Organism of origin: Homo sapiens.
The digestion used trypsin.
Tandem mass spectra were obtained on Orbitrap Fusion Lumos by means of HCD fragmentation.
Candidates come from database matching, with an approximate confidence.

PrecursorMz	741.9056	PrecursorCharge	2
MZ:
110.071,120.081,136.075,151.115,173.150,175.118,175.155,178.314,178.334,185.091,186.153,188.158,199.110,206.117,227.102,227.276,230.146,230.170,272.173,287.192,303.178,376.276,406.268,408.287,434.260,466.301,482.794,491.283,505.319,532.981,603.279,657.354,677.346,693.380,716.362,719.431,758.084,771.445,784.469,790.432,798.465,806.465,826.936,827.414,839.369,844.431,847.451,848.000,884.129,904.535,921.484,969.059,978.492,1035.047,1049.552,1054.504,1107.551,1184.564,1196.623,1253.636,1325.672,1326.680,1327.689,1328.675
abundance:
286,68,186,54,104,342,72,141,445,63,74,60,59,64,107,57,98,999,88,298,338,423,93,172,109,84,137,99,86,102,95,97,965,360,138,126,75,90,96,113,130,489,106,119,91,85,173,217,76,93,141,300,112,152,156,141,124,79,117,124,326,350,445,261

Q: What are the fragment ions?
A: immonium F 120.081 | whole tag 230.170 | b1 287.192 | y1 376.276 | a2 406.268 | b2 434.260 | b3 491.283 | y2 505.319 | b5 677.346 | y4 693.380 | b6 790.432 | y5 806.465 | b7 847.451 | y6 921.484 | b8 978.492 | y8 1049.552 | y9 1196.623

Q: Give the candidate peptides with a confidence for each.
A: (+229.16)-GFGADIGMEK(+229.16)
Est. probability: 0.99